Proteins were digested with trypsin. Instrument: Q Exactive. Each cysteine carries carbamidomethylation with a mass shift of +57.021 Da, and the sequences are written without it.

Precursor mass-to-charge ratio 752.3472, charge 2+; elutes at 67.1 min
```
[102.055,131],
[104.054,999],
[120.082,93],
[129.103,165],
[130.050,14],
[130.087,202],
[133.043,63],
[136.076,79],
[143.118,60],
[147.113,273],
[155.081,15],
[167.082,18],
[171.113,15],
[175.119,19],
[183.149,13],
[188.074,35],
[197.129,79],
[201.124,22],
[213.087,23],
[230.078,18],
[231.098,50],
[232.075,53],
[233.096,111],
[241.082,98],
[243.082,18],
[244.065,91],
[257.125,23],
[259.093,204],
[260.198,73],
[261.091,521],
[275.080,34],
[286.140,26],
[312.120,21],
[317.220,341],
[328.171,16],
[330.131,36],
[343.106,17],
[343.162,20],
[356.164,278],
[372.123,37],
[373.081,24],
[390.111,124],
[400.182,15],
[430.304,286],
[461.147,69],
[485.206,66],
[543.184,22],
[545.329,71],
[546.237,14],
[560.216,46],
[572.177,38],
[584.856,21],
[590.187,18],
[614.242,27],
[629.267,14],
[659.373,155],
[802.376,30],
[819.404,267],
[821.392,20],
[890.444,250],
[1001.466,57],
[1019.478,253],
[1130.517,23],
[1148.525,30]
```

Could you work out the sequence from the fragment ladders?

Precursor neutral mass is 1502.680 Da (m/z 752.3472, charge state 2+).

From a start of water plus a proton (19.018), the y ions read from the C-terminal end:
y1 147.113: +128.095 = K
y2 260.198: +113.085 = L/I
y3 317.220: +57.022 = G
y4 430.304: +113.084 = L/I
y5 545.329: +115.025 = D
y6 659.373: +114.044 = N
y7 819.404: +160.031 = C(+57.02)
y8 890.444: +71.040 = A
y9 1019.478: +129.034 = E
y10 1148.525: +129.047 = E
End of the y ladder to MH+: 355.16 = an unread stretch

b ladder, read from the N-terminal end, beginning with a proton (1.007):
b 356.164: +355.157 = an unread stretch
b 485.206: +129.042 = E

The steps fix (355.157 Da)EEACNDLGLK, where a mass stands for residues that they leave open. L stands for leucine or isoleucine, which have the same mass.

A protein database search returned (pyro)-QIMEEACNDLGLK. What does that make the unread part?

355.157: (pyro)-QIM, 355.157 by calculation
Total: 1502.675 Da calculated, 1502.680 Da from the precursor.

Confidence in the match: 99%
Identified fragments: 147.113 -> y1, 260.198 -> y2, 317.220 -> y3, 430.304 -> y4, 545.329 -> y5, 659.373 -> y6, 819.404 -> y7, 890.444 -> y8, 1019.478 -> y9, 1148.525 -> y10, 356.164 -> b3, 485.206 -> b4, 129.103 -> y1-H2O, 130.087 -> y1-NH3, 802.376 -> y7-NH3, 1001.466 -> y9-H2O, 1130.517 -> y10-H2O, 197.129 -> a2, 328.171 -> a3, 143.118 -> int. LG-CO, 171.113 -> int. LG, 230.078 -> int. ND, 231.098 -> int. EE-CO, 232.075 -> int. AC, 233.096 -> int. ME-CO, 241.082 -> int. EE-H2O, 243.082 -> int. ME-H2O, 259.093 -> int. EE, 261.091 -> int. ME, 275.080 -> int. CN, 286.140 -> int. DLG, 312.120 -> int. EEA-H2O, 330.131 -> int. EEA, 343.162 -> int. NDL, 390.111 -> int. CND, 400.182 -> int. NDLG, 461.147 -> int. ACND, 102.055 -> imm E, 104.054 -> imm M, 133.043 -> imm C(cam)